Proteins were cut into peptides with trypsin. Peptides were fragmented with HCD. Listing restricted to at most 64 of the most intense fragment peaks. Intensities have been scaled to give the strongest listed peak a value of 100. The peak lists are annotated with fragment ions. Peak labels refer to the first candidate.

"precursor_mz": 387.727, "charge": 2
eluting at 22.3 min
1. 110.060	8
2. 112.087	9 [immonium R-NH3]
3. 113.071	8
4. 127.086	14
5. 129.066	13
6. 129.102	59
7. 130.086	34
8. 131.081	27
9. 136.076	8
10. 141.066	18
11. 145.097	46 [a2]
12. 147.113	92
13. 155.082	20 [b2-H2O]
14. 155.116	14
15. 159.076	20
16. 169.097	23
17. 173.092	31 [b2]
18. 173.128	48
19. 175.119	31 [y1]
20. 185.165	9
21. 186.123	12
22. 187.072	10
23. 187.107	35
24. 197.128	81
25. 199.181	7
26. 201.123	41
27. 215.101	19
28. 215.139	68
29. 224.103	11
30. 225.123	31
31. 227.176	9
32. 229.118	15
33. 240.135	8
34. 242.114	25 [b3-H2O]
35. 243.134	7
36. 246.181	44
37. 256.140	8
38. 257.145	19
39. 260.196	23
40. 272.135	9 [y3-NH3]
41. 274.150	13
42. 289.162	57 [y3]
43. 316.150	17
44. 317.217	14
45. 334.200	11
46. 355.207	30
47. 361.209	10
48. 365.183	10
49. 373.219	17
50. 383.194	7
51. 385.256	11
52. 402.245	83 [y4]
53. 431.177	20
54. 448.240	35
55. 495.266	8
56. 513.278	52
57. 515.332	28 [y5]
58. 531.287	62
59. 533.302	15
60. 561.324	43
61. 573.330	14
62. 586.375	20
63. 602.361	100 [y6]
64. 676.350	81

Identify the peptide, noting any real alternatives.
ATSLLGGR (99%)

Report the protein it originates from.
Delphilin (Grid2ip, Q0QWG9, Mus musculus), residues 252 to 259.

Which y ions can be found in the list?
y1, y3, y4, y5 and y6.